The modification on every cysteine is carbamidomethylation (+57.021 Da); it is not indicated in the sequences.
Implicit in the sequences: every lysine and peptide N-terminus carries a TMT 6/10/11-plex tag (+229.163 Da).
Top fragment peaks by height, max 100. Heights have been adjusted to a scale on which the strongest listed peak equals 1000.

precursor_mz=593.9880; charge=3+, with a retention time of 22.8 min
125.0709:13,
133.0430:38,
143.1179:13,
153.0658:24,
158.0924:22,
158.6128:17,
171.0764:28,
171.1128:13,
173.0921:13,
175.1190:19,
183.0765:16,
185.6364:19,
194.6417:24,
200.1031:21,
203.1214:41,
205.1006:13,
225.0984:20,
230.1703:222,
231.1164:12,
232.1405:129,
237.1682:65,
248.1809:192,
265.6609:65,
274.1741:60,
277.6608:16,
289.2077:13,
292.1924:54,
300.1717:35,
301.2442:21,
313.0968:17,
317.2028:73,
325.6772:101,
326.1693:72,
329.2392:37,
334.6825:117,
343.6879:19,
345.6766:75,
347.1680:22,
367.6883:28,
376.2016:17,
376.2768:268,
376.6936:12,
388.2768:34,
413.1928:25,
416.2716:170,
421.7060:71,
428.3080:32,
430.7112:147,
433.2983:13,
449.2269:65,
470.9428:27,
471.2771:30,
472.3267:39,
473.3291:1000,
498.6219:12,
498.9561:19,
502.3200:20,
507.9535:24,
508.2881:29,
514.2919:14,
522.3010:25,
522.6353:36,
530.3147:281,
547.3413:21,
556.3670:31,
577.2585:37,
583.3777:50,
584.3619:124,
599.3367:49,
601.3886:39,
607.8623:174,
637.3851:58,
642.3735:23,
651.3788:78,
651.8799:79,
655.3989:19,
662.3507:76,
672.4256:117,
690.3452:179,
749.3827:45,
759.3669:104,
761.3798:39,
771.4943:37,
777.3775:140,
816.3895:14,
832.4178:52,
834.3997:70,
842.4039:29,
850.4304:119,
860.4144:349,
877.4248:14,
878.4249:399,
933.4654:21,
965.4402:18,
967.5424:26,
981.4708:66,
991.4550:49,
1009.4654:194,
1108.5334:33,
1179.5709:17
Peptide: SVNCSTMVAQPK
Confidence: 0.99
Chemical formula: C69[13C]8H132N18[15N]2O23S2
Bond coverage: 11 of 11
Protein match: Septin (Septin7, A2VCW8)
Position in protein: 14-25
Taxon: Rattus norvegicus
Measured neutral mass: 1778.942 Da
Residues whose order the peaks leave open: none
Marked peaks: immonium C(cam) (133.0430), internal-VA-28 (143.1179), internal-VA (171.1128), internal-AQ (200.1031), internal-MV-28 (203.1214), tag ion (230.1703), internal-MV (231.1164), y2(2+) (237.1682), a1 (289.2077), b1 (317.2028), y1 (376.2768), a2 (388.2768), b2 (416.2716), y2 (473.3291), a3 (502.3200), b3 (530.3147), y3-18 (583.3777), y3-17 (584.3619), y3 (601.3886), y4-17 (655.3989), a4 (662.3507), y4 (672.4256), b4 (690.3452), a5 (749.3827), b5-18 (759.3669), y5 (771.4943), b5 (777.3775), a6 (850.4304), b6-18 (860.4144), b6 (878.4249), a7 (981.4708), b7-18 (991.4550), b7 (1009.4654), b8 (1108.5334), b9 (1179.5709)

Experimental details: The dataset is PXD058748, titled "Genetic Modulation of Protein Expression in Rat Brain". Source species: Rattus norvegicus. The sample: material: whole brain. Digest: trypsin. Run on Orbitrap Fusion, fragmented with HCD.